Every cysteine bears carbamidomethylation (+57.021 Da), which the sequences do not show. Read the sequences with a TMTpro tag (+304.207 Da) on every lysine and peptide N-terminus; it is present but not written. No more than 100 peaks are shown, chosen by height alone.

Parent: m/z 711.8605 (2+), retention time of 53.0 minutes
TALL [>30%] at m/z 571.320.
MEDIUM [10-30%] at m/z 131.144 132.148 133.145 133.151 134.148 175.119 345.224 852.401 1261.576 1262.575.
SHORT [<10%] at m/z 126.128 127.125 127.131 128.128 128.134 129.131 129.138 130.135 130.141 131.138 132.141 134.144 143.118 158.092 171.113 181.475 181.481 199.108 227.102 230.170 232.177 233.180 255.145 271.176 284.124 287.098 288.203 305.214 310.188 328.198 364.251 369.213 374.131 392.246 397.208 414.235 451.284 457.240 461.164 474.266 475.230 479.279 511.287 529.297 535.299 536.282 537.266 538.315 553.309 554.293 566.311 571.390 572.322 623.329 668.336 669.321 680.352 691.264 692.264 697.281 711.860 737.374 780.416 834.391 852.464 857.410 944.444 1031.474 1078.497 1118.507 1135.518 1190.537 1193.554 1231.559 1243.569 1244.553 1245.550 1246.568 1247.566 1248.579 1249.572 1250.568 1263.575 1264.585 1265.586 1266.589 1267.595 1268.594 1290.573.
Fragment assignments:
* 175.119 = y1
* 288.203 = y2
* 345.224 = y3
* 474.266 = y4
* 571.320 = y5
* 857.410 = y9
* 944.444 = y10
* 1031.474 = y11
* 392.246 = b1
* 479.279 = b2
* 566.311 = b3
* 623.329 = b4
* 680.352 = b5
* 737.374 = b6
* 852.401 = b7
* 1078.497 = b9
* 1135.518 = b10
* 158.092 = y1-NH3
* 271.176 = y2-NH3
* 328.198 = y3-NH3
* 457.240 = y4-NH3
* 553.309 = y5-H2O
* 554.293 = y5-NH3
* 668.336 = y6-H2O
* 669.321 = y6-NH3
* 834.391 = b7-H2O
* 364.251 = a1
* 451.284 = a2
* 538.315 = a3
* 711.860 = precursor++
* 143.118 = int. GL-CO
* 171.113 = int. GL
* 199.108 = int. PE-CO
* 227.102 = int. PE
* 284.124 = int. PEG
* 287.098 = int. GGGD
* 397.208 = int. PEGL
* 305.214 = intact tag
* 126.128 = tag reporter
* 127.125 = tag reporter
* 127.131 = tag reporter
* 128.128 = tag reporter
* 128.134 = tag reporter
* 129.131 = tag reporter
* 129.138 = tag reporter
* 130.135 = tag reporter
* 130.141 = tag reporter
* 131.138 = tag reporter
* 131.144 = tag reporter
* 132.141 = tag reporter
* 132.148 = tag reporter
* 133.145 = tag reporter
* 133.151 = tag reporter
* 134.144 = tag reporter
* 134.148 = tag reporter
* 572.322 = y5 M+1
Ranked matches:
- SSSGGGDPEGLR (prob. 99%)
Modifications: only the fixed ones
Chemical formula: C51[13C]7H96N16[15N]2O23
Explained intensity: 81%
Cleavages seen: 11 of 11
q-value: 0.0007
Species: Mus musculus
Residues the ladder does not order: none

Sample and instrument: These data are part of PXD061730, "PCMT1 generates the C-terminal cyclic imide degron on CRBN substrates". Organisms in this study: Homo sapiens and Mus musculus. Conditions of this sample: run type: fraction series; material: hippocampus; tmt channels: wild type and Crbn knockout mice (4 each); fraction: 4. The protease here was trypsin. Data were collected with HCD fragmentation on Orbitrap Eclipse.